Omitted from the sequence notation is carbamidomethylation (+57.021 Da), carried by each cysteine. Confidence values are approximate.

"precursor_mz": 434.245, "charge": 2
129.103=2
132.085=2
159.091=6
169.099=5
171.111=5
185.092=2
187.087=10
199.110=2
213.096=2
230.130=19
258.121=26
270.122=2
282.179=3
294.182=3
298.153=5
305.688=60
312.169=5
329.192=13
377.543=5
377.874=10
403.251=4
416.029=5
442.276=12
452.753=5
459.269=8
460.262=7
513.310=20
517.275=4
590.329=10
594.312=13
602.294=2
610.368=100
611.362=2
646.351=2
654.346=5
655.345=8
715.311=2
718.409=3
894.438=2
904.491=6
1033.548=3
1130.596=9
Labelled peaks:
W immonium 159.09
a(2) 230.13
b(2) 258.12
int PAL 282.18
y(6)++ 305.69
y(3)-NH3 312.17
y(3) 329.19
y(4) 442.28
y(5) 513.31
y(6) 610.37
Peptide candidates:
- AWPALPGR (confidence 0.99)
PTMs: none; Elemental formula: C41H62N12O9; Calculated monoisotopic mass: 866.4763 Da; Matched intensity: 63%; Bond coverage: 4 of 7; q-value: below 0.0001; From protein: Spermatogenesis associated 3 (SPATA3, D5K8A4); Organism: Sus scrofa

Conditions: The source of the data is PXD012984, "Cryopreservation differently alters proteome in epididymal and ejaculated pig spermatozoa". Sample organism: Sus scrofa domesticus. Experimental condition: material: spermatozoa. Proteins were proteolysed with trypsin. Measurements were performed with TripleTOF 5600 as the instrument.